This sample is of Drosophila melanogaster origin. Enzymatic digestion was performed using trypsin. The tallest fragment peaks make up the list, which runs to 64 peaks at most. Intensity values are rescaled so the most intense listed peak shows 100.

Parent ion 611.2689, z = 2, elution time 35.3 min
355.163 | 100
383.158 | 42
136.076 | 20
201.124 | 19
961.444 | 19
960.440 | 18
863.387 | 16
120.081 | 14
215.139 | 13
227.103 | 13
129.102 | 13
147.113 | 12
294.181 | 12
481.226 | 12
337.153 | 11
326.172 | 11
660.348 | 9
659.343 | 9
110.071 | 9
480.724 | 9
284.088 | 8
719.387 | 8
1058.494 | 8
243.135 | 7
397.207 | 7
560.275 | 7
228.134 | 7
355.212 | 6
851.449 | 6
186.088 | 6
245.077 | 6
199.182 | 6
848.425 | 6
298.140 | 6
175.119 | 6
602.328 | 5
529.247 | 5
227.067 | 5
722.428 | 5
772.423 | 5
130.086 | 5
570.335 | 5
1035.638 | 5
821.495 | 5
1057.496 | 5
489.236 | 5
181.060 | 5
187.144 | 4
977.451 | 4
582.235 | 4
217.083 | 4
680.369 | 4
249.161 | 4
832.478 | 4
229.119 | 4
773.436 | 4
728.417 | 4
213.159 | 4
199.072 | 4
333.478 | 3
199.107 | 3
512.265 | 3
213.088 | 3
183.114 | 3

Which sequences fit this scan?
EDEYDYLFK [almost certain, 99%]

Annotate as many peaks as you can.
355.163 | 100 [unassigned]
383.158 | 42 [unassigned]
136.076 | 20 [imm. Y]
201.124 | 19 [unassigned]
961.444 | 19 [y7-NH3 M+1]
960.440 | 18 [y7-NH3]
863.387 | 16 [unassigned]
120.081 | 14 [imm. F]
215.139 | 13 [unassigned]
227.103 | 13 [unassigned]
129.102 | 13 [y1-H2O]
147.113 | 12 [y1]
294.181 | 12 [y2]
481.226 | 12 [unassigned]
337.153 | 11 [unassigned]
326.172 | 11 [unassigned]
660.348 | 9 [unassigned]
659.343 | 9 [unassigned]
110.071 | 9 [unassigned]
480.724 | 9 [y7-NH3++]
284.088 | 8 [unassigned]
719.387 | 8 [unassigned]
1058.494 | 8 [unassigned]
243.135 | 7 [unassigned]
397.207 | 7 [unassigned]
560.275 | 7 [unassigned]
228.134 | 7 [unassigned]
355.212 | 6 [unassigned]
851.449 | 6 [unassigned]
186.088 | 6 [unassigned]
245.077 | 6 [b2]
199.182 | 6 [unassigned]
848.425 | 6 [y6]
298.140 | 6 [unassigned]
175.119 | 6 [unassigned]
602.328 | 5 [unassigned]
529.247 | 5 [unassigned]
227.067 | 5 [b2-H2O]
722.428 | 5 [unassigned]
772.423 | 5 [unassigned]
130.086 | 5 [y1-NH3]
570.335 | 5 [y4]
1035.638 | 5 [unassigned]
821.495 | 5 [unassigned]
1057.496 | 5 [unassigned]
489.236 | 5 [y7++]
181.060 | 5 [unassigned]
187.144 | 4 [unassigned]
977.451 | 4 [y7]
582.235 | 4 [unassigned]
217.083 | 4 [a2]
680.369 | 4 [unassigned]
249.161 | 4 [unassigned]
832.478 | 4 [unassigned]
229.119 | 4 [unassigned]
773.436 | 4 [unassigned]
728.417 | 4 [unassigned]
213.159 | 4 [unassigned]
199.072 | 4 [unassigned]
333.478 | 3 [unassigned]
199.107 | 3 [unassigned]
512.265 | 3 [unassigned]
213.088 | 3 [unassigned]
183.114 | 3 [unassigned]

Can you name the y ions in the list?
y1, y2, y4, y6 and y7.

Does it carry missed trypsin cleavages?
Missed cleavages: none.

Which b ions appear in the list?
b2.